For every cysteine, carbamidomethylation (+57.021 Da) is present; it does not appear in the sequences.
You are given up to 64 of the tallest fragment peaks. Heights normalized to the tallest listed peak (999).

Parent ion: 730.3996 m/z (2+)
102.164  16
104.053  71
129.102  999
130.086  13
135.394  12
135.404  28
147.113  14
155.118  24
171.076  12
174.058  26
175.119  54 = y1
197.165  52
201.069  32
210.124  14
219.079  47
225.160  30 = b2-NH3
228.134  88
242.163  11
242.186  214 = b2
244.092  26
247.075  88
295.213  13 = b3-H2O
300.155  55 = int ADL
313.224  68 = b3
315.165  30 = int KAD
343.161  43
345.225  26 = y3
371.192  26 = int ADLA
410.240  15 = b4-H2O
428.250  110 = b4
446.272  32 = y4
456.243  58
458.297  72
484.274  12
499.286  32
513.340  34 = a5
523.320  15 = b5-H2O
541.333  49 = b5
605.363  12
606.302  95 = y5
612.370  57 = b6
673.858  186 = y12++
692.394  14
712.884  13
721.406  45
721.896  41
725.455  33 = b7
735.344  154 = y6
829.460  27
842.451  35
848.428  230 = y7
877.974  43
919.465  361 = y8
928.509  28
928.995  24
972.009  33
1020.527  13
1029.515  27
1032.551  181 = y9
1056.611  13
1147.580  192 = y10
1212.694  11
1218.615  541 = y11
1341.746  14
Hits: {"LKADLALECTGLR": "very strong"}
Modified residues: only the fixed ones
Monoisotopic mass: 1458.7864 Da
Bond coverage: 11 of 12
Species: Nematostella vectensis
Precursor neutral mass: 1458.785 Da
Likely also present: MDSTANEVEGVKVHSFPTIK [z=3] - 147.113 y1 | 247.075 b2 | 458.297 y4 | 605.363 y5 | 692.394 y6 | 829.460 y7 | 1341.746 y12

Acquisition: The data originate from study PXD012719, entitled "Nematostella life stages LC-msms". The sample was sourced from Nematostella vectensis. Digestion was done with trypsin. Spectra were acquired by HCD fragmentation; the instrument was Q Exactive.